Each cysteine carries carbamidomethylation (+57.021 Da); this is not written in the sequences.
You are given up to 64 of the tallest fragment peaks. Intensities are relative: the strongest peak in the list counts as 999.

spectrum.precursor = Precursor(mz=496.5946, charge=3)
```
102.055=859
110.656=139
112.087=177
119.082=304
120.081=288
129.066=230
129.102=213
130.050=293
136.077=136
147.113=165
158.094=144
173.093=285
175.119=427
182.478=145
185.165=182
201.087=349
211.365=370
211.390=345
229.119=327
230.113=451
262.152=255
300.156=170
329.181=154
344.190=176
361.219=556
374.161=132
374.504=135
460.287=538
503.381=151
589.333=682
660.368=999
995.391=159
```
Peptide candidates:
  TQVGAEEIAEVVSR: firm, 99%
Elemental formula: C62H106N18O24 | Calculated monoisotopic mass: 1486.7627 Da | Precursor error: -0.5 ppm | Matched intensity: 68% | From protein: Chaperone protein ClpB (clpB1, Q0K9H5) | Neutral mass: 1486.762 Da | Residues the ladder does not order: T1-Q2, G4-I8
Labelled peaks: 175.119 [y1] | 262.152 [y2] | 361.219 [y3] | 460.287 [y4] | 589.333 [y5] | 660.368 [y6] | 230.113 [b2] | 329.181 [b3] | 158.094 [y1-NH3] | 344.190 [y3-NH3] | 129.066 [internal GA] | 173.093 [internal AE-CO] | 201.087 [internal AE] | 229.119 [internal EV] | 300.156 [internal AEV] | 102.055 [imm E] | 112.087 [imm R-NH3]

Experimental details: Sample origin: Cupriavidus necator H16. Proteins were proteolysed with trypsin. Data acquired on Q Exactive HF. Fragments with a clear isotope pattern were recalculated as singly charged ions.